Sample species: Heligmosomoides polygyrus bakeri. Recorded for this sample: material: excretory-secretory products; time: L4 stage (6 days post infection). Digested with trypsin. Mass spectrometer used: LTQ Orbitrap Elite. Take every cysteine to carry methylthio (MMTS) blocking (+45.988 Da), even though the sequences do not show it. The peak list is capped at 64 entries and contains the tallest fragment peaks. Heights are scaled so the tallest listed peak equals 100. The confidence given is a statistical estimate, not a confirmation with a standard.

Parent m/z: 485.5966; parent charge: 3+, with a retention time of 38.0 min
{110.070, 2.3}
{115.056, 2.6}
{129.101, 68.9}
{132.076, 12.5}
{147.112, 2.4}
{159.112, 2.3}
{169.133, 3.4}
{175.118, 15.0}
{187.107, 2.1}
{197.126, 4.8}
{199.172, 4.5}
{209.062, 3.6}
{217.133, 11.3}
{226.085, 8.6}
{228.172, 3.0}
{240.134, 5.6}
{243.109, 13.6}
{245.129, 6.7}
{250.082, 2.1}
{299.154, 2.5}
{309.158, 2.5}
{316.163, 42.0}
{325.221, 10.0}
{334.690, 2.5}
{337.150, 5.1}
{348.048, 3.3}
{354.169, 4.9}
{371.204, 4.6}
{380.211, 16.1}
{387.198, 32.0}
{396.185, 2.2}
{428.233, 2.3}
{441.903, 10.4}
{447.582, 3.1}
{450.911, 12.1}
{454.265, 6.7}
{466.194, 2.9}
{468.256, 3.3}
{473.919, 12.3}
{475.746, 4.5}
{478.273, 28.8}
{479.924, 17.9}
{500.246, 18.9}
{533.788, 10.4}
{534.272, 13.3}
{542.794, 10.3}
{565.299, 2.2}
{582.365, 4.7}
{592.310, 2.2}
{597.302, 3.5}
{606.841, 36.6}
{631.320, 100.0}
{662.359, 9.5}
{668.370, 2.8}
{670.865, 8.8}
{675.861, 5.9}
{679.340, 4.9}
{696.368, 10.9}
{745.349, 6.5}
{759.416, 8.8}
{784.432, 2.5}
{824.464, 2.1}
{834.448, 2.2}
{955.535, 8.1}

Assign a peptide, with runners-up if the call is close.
{"NQKEPVKPFPDR": "99%"}

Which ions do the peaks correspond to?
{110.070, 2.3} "?"
{115.056, 2.6} "?"
{129.101, 68.9} "?"
{132.076, 12.5} "?"
{147.112, 2.4} "?"
{159.112, 2.3} "?"
{169.133, 3.4} "?"
{175.118, 15.0} "y1"
{187.107, 2.1} "?"
{197.126, 4.8} "?"
{199.172, 4.5} "?"
{209.062, 3.6} "?"
{217.133, 11.3} "PF-CO internal"
{226.085, 8.6} "b2-NH3"
{228.172, 3.0} "VK internal"
{240.134, 5.6} "?"
{243.109, 13.6} "b2"
{245.129, 6.7} "PF internal"
{250.082, 2.1} "?"
{299.154, 2.5} "b5++"
{309.158, 2.5} "?"
{316.163, 42.0} "y5++"
{325.221, 10.0} "PVK internal"
{334.690, 2.5} "?"
{337.150, 5.1} "?"
{348.048, 3.3} "?"
{354.169, 4.9} "?"
{371.204, 4.6} "b3"
{380.211, 16.1} "y6++"
{387.198, 32.0} "y3"
{396.185, 2.2} "?"
{428.233, 2.3} "?"
{441.903, 10.4} "?"
{447.582, 3.1} "y11+++"
{450.911, 12.1} "?"
{454.265, 6.7} "KEPV internal"
{466.194, 2.9} "?"
{468.256, 3.3} "?"
{473.919, 12.3} "?"
{475.746, 4.5} "?"
{478.273, 28.8} "y8++"
{479.924, 17.9} "precursor-NH3+++"
{500.246, 18.9} "b4"
{533.788, 10.4} "y9-H2O++"
{534.272, 13.3} "y4"
{542.794, 10.3} "y9++"
{565.299, 2.2} "?"
{582.365, 4.7} "?"
{592.310, 2.2} "?"
{597.302, 3.5} "b5"
{606.841, 36.6} "y10++"
{631.320, 100.0} "y5"
{662.359, 9.5} "y11-NH3++"
{668.370, 2.8} "a6"
{670.865, 8.8} "y11++"
{675.861, 5.9} "?"
{679.340, 4.9} "b6-NH3"
{696.368, 10.9} "b6"
{745.349, 6.5} "?"
{759.416, 8.8} "y6"
{784.432, 2.5} "?"
{824.464, 2.1} "b7"
{834.448, 2.2} "?"
{955.535, 8.1} "y8"